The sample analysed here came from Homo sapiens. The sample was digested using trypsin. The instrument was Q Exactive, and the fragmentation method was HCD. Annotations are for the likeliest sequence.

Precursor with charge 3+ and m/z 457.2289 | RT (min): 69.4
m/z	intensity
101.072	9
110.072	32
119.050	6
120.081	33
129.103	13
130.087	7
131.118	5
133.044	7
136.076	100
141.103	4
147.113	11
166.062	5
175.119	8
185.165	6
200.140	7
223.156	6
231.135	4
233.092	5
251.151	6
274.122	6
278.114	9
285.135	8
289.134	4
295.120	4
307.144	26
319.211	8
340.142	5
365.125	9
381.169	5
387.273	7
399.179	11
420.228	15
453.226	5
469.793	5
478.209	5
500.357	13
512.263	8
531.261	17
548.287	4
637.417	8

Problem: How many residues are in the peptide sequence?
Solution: Residue count: 10.

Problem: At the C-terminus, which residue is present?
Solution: Residue: lysine (K).

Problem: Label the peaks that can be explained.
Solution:
  101.07 Imm-Q
  110.07 Imm-H
  120.08 Imm-F
  129.10 y1-H2O
  130.09 y1-NH3
  133.04 Imm-C(cam)
  136.08 Imm-Y
  147.11 y1
  223.16 int(HI-CO)
  251.15 int(HI)
  274.12 int(IC(cam))
  285.14 int(FH)
  289.13 y2-H2O
  307.14 y2
  381.17 b3-H2O
  399.18 b3
  420.23 y3
  512.26 b4
  531.26 y4-NH3
  548.29 y4

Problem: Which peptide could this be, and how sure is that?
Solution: NFHIFYQIC(cam)K [very strong, 99%]

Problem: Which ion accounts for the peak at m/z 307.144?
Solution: That's y2 at m/z 307.144, in other words the last 2 residues (CK), charge 1+.